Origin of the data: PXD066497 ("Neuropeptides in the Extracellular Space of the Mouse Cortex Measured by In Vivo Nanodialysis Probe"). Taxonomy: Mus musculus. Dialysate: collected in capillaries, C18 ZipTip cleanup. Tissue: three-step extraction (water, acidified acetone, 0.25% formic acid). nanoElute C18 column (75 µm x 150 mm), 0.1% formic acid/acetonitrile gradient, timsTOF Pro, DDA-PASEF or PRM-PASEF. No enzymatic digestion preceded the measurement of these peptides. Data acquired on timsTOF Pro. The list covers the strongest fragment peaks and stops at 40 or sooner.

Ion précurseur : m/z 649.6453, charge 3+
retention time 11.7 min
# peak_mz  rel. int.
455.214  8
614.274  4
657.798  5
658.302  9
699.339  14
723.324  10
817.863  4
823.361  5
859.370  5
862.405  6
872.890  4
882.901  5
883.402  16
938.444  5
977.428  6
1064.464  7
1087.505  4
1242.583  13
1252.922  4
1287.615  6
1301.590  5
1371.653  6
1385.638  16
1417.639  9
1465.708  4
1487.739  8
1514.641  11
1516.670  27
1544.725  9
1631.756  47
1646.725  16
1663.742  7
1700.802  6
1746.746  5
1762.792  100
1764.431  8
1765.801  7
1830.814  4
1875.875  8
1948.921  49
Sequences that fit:
1. ALMSCAKHKDYPFHAEV: 99%
Mods: none | Formula: C87H131N23O24S2 | Monoisotopic mass: 1945.9179 Da | Precursor mass error: -2.0 ppm | Cleavages seen: 9 of 16 | From protein: Aldo-keto reductase family 1 member B1 (Akr1b1, P45376) | Residues: 300-316
Interpreted peaks: 699.34 y6, 862.41 y7, 872.89 y15-H2O^2+, 938.44 y16^2+, 977.43 y8, 1087.51 y9-H2O, 1242.58 y10, 1544.73 y13, 1631.76 y14, 1700.80 b15, 1762.79 y15, 1875.88 y16